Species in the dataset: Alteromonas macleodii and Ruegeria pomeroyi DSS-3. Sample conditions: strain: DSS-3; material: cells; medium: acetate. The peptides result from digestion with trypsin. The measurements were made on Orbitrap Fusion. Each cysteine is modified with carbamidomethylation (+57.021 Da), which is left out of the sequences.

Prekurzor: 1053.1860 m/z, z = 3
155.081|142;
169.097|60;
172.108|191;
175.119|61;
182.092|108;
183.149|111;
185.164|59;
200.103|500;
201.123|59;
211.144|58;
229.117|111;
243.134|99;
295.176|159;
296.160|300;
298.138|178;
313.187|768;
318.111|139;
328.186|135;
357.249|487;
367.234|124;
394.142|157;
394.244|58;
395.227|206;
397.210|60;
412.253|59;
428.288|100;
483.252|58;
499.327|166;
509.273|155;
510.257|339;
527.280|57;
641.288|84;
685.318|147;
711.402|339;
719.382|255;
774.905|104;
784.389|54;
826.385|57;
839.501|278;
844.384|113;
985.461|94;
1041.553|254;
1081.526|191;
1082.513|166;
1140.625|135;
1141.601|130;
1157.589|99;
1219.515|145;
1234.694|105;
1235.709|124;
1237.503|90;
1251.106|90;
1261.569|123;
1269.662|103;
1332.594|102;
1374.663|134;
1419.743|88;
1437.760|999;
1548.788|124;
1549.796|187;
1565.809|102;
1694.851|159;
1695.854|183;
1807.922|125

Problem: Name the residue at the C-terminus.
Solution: Lysine, K.

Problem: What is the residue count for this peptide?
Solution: 29 residues in total.

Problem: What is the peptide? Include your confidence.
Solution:
  QALVDMGEMFDLLEQPAEVSDKPDAAPLK	99%

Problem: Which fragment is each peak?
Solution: 169.10 int PA; 172.11 a_2; 182.09 b_2-H2O; 183.15 int PL-CO; 200.10 b_2; 201.12 int DL-CO; 211.14 int PL; 229.12 int DL; 243.13 int LE; 295.18 b_3-H2O; 296.16 b_3-NH3; 298.14 int PAE; 313.19 b_3; 318.11 int MGE; 328.19 int LVD; 357.25 y_3; 394.14 int MFD; 394.24 b_4-H2O; 395.23 b_4-NH3; 397.21 int PAEV; 412.25 b_4; 428.29 y_4; 499.33 y_5; 509.27 b_5-H2O; 510.26 b_5-NH3; 527.28 b_5; 641.29 b_6-NH3; 711.40 y_7; 719.38 y_14(2+); 774.91 y_15-NH3(2+); 826.39 b_8-H2O; 839.50 y_8; 844.38 b_8; 1041.55 y_10; 1140.63 y_11; 1157.59 y_21(2+); 1219.52 b_11-H2O; 1237.50 b_11; 1269.66 y_12; 1332.59 b_12-H2O; 1419.74 y_14-H2O; 1437.76 y_14; 1548.79 y_15-NH3; 1549.80 y_15-NH3 isotope; 1565.81 y_15; 1694.85 y_16; 1695.85 y_16 isotope; 1807.92 y_17

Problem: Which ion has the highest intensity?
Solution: The peak at m/z 1437.760 comes from y_14, that is, the last 14 residues (PAEVSDKPDAAPLK), charge 1+.